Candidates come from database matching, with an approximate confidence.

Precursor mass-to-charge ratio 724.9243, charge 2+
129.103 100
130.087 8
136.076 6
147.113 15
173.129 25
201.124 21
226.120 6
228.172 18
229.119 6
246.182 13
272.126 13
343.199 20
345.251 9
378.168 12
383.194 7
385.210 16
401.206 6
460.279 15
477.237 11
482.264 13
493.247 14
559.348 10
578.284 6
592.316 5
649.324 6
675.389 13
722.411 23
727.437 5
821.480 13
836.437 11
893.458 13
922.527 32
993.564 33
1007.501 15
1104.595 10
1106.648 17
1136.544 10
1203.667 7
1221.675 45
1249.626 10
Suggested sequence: VKDLATVYVDVVK
How sure: 0.99
Not ruled out: n/a
Formula: C67H113N15O20
Calculated mass: 1447.8286 Da
Cleavages seen: 12 of 12
Species: Zalophus californianus
Observed mass: 1447.834 Da
Residues the ladder does not order: none
Labelled peaks: 129.103 (y1-H2O); 130.087 (y1-NH3); 136.076 (imm(Y)); 147.113 (y1); 228.172 (b2); 229.119 (internal-DL); 246.182 (y2); 343.199 (b3); 345.251 (y3); 378.168 (internal-YVD); 401.206 (internal-DLAT); 460.279 (y4); 477.237 (internal-VYVD); 559.348 (y5); 675.389 (y12++); 722.411 (y6); 727.437 (b7); 821.480 (y7); 922.527 (y8); 993.564 (y9); 1104.595 (b10); 1106.648 (y10); 1203.667 (b11); 1221.675 (y11)
Likely interfering peptide: TVLENGPFVSC(cam)VK/2 at m/z 725.38, with 201.124 (b2); 493.247 (y4); 592.316 (y5); 836.437 (y7); 893.458 (y8); 1007.501 (y9); 1136.544 (y10); 1249.626 (y11)

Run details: Source species: Zalophus californianus. Proteomics of cerebrospinal fluid from stranded California sea lions to find candidate biomarkers of domoic acid toxicosis. Animals were grouped as acute toxicosis (n=8), chronic toxicosis (n=19) or no toxicosis (n=13), with 40 post-mortem CSF samples analysed label-free. Sample conditions: material: cerebrospinal fluid; setting: stranded animals in rehabilitation, collected post-mortem. Enzymatic digestion was performed using trypsin. The data come from Orbitrap Fusion Lumos.